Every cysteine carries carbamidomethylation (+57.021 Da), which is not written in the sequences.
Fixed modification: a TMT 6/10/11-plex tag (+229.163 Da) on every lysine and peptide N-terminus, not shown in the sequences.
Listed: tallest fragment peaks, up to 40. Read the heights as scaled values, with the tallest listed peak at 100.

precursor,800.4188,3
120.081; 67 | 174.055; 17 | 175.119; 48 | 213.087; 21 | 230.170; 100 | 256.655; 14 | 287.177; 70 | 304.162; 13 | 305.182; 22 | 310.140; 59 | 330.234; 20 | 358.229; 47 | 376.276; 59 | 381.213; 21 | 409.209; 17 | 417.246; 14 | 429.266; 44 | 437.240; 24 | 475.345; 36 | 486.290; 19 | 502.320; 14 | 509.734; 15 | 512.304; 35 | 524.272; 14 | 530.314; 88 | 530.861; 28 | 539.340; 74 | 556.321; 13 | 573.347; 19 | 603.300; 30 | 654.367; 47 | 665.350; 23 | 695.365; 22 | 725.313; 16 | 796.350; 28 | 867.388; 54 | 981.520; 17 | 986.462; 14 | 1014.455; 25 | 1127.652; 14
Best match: QATPPIELDAVW[+31.9898]EDIRER
Certainty: very weak, 30%
Assigned peaks:
120.081; 67 (?) | 174.055; 17 (?) | 175.119; 48 (y1) | 213.087; 21 (?) | 230.170; 100 (whole tag) | 256.655; 14 (?) | 287.177; 70 (y4++) | 304.162; 13 (y2) | 305.182; 22 (?) | 310.140; 59 (?) | 330.234; 20 (a1) | 358.229; 47 (b1) | 376.276; 59 (?) | 381.213; 21 (?) | 409.209; 17 (y6++) | 417.246; 14 (?) | 429.266; 44 (b2) | 437.240; 24 (int. PPIE) | 475.345; 36 (?) | 486.290; 19 (?) | 502.320; 14 (a3) | 509.734; 15 (y7-NH3++) | 512.304; 35 (b3-H2O) | 524.272; 14 (?) | 530.314; 88 (b3) | 530.861; 28 (?) | 539.340; 74 (?) | 556.321; 13 (y4-NH3) | 573.347; 19 (y4) | 603.300; 30 (y9++) | 654.367; 47 (?) | 665.350; 23 (int. PPIELD) | 695.365; 22 (?) | 725.313; 16 (?) | 796.350; 28 (?) | 867.388; 54 (?) | 981.520; 17 (?) | 986.462; 14 (?) | 1014.455; 25 (?) | 1127.652; 14 (?)

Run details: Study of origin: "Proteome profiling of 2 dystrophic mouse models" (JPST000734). In terms of species, the sample is from Mus musculus. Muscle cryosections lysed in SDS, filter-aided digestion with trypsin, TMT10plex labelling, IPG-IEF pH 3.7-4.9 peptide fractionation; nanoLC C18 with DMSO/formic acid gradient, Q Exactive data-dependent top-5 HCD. Recorded for this sample: strain: C57BL/6 background; material: tibialis anterior muscle; health: mixed: healthy and Duchenne muscular dystrophy models; time: 16 weeks of age; multiplexed genotypes: wild type, mdx, mdx52 (3 mice each); fraction: IEF fraction 31. Proteins were proteolysed with trypsin. The mass spectrometer used was Q Exactive, with HCD as the fragmentation method.